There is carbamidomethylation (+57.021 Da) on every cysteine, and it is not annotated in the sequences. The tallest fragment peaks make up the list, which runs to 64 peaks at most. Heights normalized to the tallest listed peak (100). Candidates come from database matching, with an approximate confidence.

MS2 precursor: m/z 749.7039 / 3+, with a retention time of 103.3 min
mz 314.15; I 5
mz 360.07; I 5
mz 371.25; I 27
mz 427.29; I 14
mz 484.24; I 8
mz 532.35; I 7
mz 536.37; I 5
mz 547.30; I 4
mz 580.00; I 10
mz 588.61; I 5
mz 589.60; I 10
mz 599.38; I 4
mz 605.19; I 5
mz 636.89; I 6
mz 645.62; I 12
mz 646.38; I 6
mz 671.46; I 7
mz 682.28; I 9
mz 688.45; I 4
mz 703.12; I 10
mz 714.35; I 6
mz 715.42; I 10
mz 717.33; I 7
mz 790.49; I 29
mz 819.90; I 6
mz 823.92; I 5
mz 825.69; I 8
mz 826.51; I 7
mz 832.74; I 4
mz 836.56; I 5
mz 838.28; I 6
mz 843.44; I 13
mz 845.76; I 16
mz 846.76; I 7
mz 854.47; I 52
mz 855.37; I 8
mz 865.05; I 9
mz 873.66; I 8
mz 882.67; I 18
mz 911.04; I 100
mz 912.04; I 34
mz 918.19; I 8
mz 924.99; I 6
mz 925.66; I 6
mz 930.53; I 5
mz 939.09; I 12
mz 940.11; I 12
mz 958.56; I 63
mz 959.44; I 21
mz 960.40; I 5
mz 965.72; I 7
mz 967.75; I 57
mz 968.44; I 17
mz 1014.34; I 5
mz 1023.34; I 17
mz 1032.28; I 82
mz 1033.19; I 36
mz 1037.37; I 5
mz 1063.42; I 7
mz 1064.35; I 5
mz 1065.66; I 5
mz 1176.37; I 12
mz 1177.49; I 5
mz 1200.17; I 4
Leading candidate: ALEILQEEDLIDEDDIPVR with a sodium ion in place of a proton (+21.982 Da); the site is not settled
Conf.: probable, 90%
Measured neutral mass: 2246.090 Da
Ions assigned: 371.25 -> y3; 484.24 -> y4; 599.38 -> y5; 714.35 -> y6; 843.44 -> y7; 958.56 -> y8; 536.37 -> y9²⁺; 790.49 -> y13²⁺; 854.47 -> y14²⁺; 911.04 -> y15²⁺; 967.75 -> y16²⁺; 1032.28 -> y17²⁺; 314.15 -> b3; 427.29 -> b4; 1063.42 -> b9; 532.35 -> b9²⁺; 645.62 -> b11²⁺; 703.12 -> b12²⁺; 882.67 -> b15²⁺; 939.09 -> b16²⁺; 580.00 -> b10-H2O²⁺; 959.44 -> y8 M+1; 1064.35 -> b9 M+1

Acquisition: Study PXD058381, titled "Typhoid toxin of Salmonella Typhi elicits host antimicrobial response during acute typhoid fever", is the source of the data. Taxonomy: Homo sapiens. The sample: material: blood plasma, immunodepleted of 14 abundant proteins. The protease used was trypsin. Fragmentation was carried out by CID, with LTQ Orbitrap Elite as the instrument. Fragment tolerance: 0.5 m/z.